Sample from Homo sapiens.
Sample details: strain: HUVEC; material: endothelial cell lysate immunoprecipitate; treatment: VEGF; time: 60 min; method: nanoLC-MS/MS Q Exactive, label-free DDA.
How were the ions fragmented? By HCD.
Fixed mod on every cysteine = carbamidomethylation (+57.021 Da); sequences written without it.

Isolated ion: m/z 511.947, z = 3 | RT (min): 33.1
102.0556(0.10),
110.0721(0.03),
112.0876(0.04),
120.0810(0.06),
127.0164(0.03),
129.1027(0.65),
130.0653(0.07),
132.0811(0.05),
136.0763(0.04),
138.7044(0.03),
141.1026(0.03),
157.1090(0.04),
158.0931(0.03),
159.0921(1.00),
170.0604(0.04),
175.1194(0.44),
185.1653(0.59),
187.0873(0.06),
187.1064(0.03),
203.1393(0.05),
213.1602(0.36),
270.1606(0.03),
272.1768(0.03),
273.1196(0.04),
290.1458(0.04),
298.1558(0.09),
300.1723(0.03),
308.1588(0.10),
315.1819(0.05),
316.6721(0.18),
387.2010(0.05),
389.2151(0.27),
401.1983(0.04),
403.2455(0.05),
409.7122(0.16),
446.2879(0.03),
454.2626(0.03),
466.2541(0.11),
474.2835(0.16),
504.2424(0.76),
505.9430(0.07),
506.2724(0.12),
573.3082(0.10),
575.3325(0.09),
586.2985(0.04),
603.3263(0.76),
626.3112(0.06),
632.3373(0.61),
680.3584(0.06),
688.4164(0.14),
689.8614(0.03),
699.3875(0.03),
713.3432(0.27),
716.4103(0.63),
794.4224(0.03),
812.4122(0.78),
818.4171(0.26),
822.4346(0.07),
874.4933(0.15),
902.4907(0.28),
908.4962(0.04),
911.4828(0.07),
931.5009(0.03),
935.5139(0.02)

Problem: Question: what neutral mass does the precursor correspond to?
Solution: Computed: 1532.819 Da. Method: (m/z − 1.00728) × 3.

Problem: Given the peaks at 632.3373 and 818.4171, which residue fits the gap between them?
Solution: Measured gap 186.0798 versus residue mass 186.0793: a match to tryptophan (W).

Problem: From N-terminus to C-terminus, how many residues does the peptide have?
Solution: 12 residues long.

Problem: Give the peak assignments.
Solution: 175.12 (y1) | 290.15 (y2) | 389.22 (y3) | 504.24 (y4) | 632.34 (y5) | 316.67 (y5²⁺) | 818.42 (y6) | 409.71 (y6²⁺) | 931.50 (y7) | 466.25 (y7²⁺) | 403.25 (b3) | 474.28 (b4) | 603.33 (b5) | 716.41 (b6) | 902.49 (b7) | 573.31 (b9²⁺) | 680.36 (b11²⁺) | 157.11 (y1-H2O) | 158.09 (y1-NH3) | 273.12 (y2-NH3) | 308.16 (y5-NH3²⁺) | 401.20 (y6-NH3²⁺) | 586.30 (b5-NH3) | 699.39 (b6-NH3) | 446.29 (a4) | 575.33 (a5) | 688.42 (a6) | 874.49 (a7) | 505.94 (parent-H2O³⁺) | 506.27 (parent-NH3³⁺) | 272.18 (internal LW-CO) | 300.17 (internal LW) | 315.18 (internal WK) | 102.06 (Imm-E) | 112.09 (Imm-R-NH3) | 120.08 (Imm-F) | 159.09 (Imm-W)

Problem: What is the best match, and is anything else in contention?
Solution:
- RFVAELWKDVDR | 0.99

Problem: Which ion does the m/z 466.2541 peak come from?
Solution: It is y7²⁺ at m/z 466.2541: the last 7 residues (LWKDVDR), charge 2+.

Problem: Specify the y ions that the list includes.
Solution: y1, y2, y3, y4, y5, y6 and y7.